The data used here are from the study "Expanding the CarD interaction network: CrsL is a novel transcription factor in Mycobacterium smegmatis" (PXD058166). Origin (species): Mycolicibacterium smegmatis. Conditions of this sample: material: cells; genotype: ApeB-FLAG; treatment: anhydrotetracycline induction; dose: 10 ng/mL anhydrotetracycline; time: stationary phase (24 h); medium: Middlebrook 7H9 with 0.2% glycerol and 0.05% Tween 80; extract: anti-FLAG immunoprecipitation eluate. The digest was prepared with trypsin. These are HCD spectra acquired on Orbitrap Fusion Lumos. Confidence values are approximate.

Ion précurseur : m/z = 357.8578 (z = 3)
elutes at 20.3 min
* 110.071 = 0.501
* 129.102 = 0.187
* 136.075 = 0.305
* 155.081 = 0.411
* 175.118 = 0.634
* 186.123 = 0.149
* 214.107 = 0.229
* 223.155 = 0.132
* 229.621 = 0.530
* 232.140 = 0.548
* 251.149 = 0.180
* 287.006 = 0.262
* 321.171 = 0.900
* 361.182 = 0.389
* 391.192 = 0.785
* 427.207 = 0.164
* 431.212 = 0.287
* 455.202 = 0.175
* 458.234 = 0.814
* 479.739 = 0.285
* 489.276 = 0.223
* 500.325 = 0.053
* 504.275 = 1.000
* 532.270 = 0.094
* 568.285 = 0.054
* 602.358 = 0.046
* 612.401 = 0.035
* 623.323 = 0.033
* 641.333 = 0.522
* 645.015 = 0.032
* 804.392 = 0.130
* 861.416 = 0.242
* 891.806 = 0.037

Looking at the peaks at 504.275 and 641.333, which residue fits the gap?
Gap of 137.058 observed, consistent with residue mass 137.059 for histidine (H).

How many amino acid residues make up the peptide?
9 residues in total.

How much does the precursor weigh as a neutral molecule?
Computed: 1070.552 Da. Method: (m/z − 1.00728) × 3.

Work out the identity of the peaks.
110.071 = H immonium, 136.075 = Y immonium, 155.081 = int(PG), 175.118 = y1, 223.155 = int(HL-CO), 251.149 = int(HL), 321.171 = y5^2, 391.192 = y3, 431.212 = y7^2, 455.202 = int(PGYH), 479.739 = y8^2, 504.275 = y4, 568.285 = b5, 623.323 = y5-H2O, 641.333 = y5, 804.392 = y6, 861.416 = y7

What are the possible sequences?
* LPGYHLSER [almost certain, 99%]

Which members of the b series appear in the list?
b5.